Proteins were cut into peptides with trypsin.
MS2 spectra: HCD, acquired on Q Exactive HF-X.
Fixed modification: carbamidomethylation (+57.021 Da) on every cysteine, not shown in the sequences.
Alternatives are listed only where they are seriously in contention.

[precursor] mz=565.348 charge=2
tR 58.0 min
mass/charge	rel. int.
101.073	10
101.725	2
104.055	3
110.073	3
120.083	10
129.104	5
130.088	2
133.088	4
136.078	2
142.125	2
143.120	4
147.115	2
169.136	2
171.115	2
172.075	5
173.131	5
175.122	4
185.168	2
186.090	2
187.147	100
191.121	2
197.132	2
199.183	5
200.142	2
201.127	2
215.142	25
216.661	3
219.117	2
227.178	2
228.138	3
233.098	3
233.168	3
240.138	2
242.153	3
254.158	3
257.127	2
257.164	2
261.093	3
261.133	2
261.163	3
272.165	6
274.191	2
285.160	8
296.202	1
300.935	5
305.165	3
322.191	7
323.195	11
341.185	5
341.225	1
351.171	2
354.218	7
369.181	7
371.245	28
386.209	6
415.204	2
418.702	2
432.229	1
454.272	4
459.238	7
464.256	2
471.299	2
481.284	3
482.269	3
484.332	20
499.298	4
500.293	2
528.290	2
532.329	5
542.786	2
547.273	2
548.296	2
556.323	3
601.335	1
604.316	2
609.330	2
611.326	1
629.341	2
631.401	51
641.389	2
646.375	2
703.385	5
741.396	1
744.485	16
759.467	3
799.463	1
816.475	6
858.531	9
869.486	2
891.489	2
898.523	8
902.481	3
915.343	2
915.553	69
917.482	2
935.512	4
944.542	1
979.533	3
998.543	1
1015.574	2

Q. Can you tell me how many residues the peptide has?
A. 10 amino acid residues.

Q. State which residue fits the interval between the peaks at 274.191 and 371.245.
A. Here the gap is 97.054, a match for proline (P) with its residue mass of 97.053.

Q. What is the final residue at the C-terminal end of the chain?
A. Residue: valine (V).

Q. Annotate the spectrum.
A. y2 274.191, y3 371.245, y4 484.332, y5 631.401, y6 744.485, y7 858.531, y8 915.553, b2 215.142, b3 272.165, b4 386.209, b5 499.298, y2-NH3 257.164, y3-NH3 354.218, y8-NH3 898.523, b2-H2O 197.132, b4-NH3 369.181, b5-H2O 481.284, b5-NH3 482.269, b6-NH3 629.341, a2 187.147, a5 471.299, int. LG-CO 143.120, int. LG 171.115, int. GN 172.075, int. NL-CO 200.142, int. NL 228.138, int. LF-CO 233.168, int. LF 261.163, int. LGN 285.160, int. GNLF 432.229, imm. F 120.083

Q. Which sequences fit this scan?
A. TLGNLFIPRV, high, 99%

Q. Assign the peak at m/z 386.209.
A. What appears at m/z 386.209 is b4, namely the first 4 residues (TLGN), charge 1+.

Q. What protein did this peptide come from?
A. Ornithine carbamoyltransferase (argF, A0AAW8R9Z6, Carnobacterium divergens), residues 329 to 338; the same sequence is also encoded elsewhere (other genes: 1).